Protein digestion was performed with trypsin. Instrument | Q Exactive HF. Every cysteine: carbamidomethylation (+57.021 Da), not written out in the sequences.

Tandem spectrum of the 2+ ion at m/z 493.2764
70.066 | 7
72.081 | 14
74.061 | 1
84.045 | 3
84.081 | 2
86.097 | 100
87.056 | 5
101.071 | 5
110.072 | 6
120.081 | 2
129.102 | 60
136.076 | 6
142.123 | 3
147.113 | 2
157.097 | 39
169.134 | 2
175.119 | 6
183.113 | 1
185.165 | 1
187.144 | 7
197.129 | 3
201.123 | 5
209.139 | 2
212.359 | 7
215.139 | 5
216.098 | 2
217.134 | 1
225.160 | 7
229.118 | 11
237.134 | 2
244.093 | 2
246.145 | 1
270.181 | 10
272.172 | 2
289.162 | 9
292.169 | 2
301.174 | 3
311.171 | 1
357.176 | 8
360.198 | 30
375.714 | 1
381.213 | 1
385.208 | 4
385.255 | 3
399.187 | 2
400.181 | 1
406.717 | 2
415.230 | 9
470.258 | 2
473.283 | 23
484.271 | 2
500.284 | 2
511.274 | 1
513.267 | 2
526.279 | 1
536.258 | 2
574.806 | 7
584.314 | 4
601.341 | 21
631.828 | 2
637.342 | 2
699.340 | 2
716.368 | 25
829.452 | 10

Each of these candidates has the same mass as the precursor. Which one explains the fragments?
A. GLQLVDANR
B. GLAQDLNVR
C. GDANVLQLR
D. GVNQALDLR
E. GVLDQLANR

E, i.e. GVLDQLANR.

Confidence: 0.99
Ions assigned: 86.097 -> immonium L/I | 129.102 -> a2 | 157.097 -> b2 | 360.198 -> y3 | 716.368 -> y6 | 473.283 -> y4 | 601.341 -> y5 | 72.081 -> immonium V | 229.118 -> int LD | 270.181 -> b3 | 829.452 -> y7 | 415.230 -> y7++ | 289.162 -> y2 | 357.176 -> int LDQ | 175.119 -> y1 | 87.056 -> immonium N | 101.071 -> immonium Q | 201.123 -> int LD-CO | 584.314 -> y5-NH3 | 385.208 -> b4 | 301.174 -> y5++ | 84.045 -> immonium Q-NH3 | 699.340 -> y6-NH3 | 406.717 -> y7-NH3++ | 216.098 -> int DQ-CO | 244.093 -> int DQ | 470.258 -> int LDQL | 513.267 -> b5 | 484.271 -> p-H2O++